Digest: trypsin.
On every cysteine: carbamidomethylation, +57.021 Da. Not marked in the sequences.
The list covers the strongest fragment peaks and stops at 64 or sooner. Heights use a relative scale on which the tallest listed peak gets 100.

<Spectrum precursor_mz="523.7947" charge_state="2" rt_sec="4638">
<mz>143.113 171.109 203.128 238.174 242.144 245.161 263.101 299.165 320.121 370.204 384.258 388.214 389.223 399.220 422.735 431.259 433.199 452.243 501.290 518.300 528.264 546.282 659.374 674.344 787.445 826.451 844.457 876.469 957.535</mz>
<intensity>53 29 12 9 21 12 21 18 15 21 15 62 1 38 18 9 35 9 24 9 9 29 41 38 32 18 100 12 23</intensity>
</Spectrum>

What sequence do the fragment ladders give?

Converting the precursor at m/z 523.7947 (2+) to neutral mass gives 1045.575 Da.

y ions read from the C-terminal end; the starting point is water plus a proton (19.018):
y(n) 388.214: +369.196 = an unassigned stretch
y(n) 501.290: +113.076 = L/I
y(n) 876.469: +375.179 = an unassigned stretch
From the last y ion to the intact peptide (MH+): 170.11 = possibly A + V, or G + L/I

The b series goes from the N-terminus, and its starting value is a proton (1.007):
b2 171.109: +170.102 = possibly A + V, or G + L/I
b4 399.220: +228.111 = possibly D + L/I, or E + V, or M + P
b5 546.282: +147.062 = F
b6 659.374: +113.092 = L/I
b7 787.445: +128.071 = Q
b8 844.457: +57.012 = G
b9 957.535: +113.078 = L/I
Beyond the last b ion, up to the whole peptide (MH+, less water): 71.04 = A

These singly charged ions give only part of the sequence: [gap 170.102][gap 228.111]FLQGLA. Mass does not tell L from I, so L stands for either.

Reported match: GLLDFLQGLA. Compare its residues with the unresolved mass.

GL accounts for the 170.102 gap (calc. 170.106).
LD accounts for the 228.111 gap (calc. 228.111).
Peptide mass: 1045.581 Da (calculated).

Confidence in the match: high, 99%
Explained peaks: 143.113 = a(2)+, 171.109 = b(2)+, 242.144 = y(3)-H2O+, 263.101 = int(DF), 299.165 = int(LQG), 370.204 = y(4)-H2O+, 388.214 = y(4)+, 389.223 = y(4)+ M+1, 399.220 = b(4)+, 501.290 = y(5)+, 528.264 = b(5)-H2O+, 546.282 = b(5)+, 659.374 = b(6)+, 787.445 = b(7)+, 826.451 = b(8)-H2O+, 844.457 = b(8)+, 876.469 = y(8)+, 957.535 = b(9)+